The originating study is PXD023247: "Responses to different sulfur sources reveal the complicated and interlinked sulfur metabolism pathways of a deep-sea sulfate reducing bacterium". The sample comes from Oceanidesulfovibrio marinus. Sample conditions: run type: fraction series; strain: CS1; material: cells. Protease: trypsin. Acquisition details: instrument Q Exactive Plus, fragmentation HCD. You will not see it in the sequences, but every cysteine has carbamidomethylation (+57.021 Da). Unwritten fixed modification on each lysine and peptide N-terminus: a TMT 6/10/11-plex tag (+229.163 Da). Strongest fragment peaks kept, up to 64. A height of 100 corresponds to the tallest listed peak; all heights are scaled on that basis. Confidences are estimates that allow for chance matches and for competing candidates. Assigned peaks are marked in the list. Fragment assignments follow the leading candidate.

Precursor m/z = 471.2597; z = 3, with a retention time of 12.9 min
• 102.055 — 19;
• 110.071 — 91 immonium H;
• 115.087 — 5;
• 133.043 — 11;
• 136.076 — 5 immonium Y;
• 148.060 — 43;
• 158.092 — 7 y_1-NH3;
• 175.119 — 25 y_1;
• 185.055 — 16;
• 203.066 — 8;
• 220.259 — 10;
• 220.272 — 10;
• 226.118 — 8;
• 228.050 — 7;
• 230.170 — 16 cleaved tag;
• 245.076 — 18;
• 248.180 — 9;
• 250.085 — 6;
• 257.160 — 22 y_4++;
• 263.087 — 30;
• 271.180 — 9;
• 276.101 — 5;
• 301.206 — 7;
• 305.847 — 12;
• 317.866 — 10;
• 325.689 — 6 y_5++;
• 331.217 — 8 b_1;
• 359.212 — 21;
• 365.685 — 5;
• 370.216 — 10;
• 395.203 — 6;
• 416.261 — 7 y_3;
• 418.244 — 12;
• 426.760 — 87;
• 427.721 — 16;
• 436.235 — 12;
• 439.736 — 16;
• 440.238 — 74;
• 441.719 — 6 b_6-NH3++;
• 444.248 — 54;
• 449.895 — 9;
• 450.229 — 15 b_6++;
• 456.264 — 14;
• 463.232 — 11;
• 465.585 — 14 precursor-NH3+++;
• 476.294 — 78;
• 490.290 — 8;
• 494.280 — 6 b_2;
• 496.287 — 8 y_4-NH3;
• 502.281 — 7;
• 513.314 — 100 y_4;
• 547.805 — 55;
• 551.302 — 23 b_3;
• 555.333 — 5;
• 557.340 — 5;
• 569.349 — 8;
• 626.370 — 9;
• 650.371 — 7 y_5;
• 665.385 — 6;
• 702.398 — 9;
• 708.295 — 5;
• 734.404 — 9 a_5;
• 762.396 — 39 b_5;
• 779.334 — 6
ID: TYGPNHPQIR (prob. 99%)
Elemental formula: C60[13C]4H99N18[15N]O17 | Theoretical neutral mass: 1410.7571 Da | Error: +0.1 ppm | Intensity explained: 34% | Protein: Polysaccharide biosynthesis tyrosine autokinase (E8L03_20185, A0ABX6NK86) | Organism: Oceanidesulfovibrio marinus